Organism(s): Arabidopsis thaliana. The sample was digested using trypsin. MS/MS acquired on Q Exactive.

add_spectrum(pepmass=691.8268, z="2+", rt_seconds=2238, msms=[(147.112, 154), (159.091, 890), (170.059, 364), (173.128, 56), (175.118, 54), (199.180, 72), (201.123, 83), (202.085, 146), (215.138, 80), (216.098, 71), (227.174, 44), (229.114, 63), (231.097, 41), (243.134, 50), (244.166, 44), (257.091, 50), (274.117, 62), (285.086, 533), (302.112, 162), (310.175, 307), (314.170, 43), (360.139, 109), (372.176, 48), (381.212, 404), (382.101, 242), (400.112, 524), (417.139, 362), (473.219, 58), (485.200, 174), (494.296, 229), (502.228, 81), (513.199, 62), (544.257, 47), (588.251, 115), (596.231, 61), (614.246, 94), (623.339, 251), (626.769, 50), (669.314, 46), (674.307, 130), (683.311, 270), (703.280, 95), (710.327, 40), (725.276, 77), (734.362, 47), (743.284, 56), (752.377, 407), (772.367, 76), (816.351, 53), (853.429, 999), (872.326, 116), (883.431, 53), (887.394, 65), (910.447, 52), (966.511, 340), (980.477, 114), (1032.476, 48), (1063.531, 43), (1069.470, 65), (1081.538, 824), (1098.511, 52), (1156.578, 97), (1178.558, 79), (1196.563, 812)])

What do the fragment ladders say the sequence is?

At charge 2+, a precursor m/z of 691.8268 gives a neutral mass of 1381.639 Da.

Here is the y series, read from the C-terminus and starting from water plus a proton (19.018):
y1 147.112: +128.094 = K
y2 310.175: +163.063 = Y
y3 381.212: +71.037 = A
y4 494.296: +113.084 = L/I
y5 623.339: +129.043 = E
y6 752.377: +129.038 = E
y7 853.429: +101.052 = T
y8 966.511: +113.082 = L/I
y9 1081.538: +115.027 = D
y10 1196.563: +115.025 = D
From the last y ion to the intact peptide (MH+): 186.08 = W

b ions in order from the N-terminus, measured from a proton (1.007):
b2 302.112: +301.105 = a gap that could be D + W
b3 417.139: +115.027 = D

The peptide assignment is WDDLTEEIAYK, for which the calculated mass is 1381.640 Da. The ladders do not distinguish L from I.

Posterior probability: 99%
Peaks accounted for:
m/z 147.11: y1
m/z 159.09: imm. W
m/z 215.14: internal LT
m/z 231.10: internal TE
m/z 243.13: internal EI
m/z 274.12: a2
m/z 302.11: b2
m/z 310.18: y2
m/z 314.17: internal EIA
m/z 360.14: internal TEE
m/z 372.18: internal EEI
m/z 381.21: y3
m/z 417.14: b3
m/z 473.22: internal LTEE
m/z 494.30: y4
m/z 623.34: y5
m/z 683.31: precursor-NH3^2+
m/z 752.38: y6
m/z 853.43: y7
m/z 966.51: y8
m/z 1063.53: y9-H2O
m/z 1081.54: y9
m/z 1178.56: y10-H2O
m/z 1196.56: y10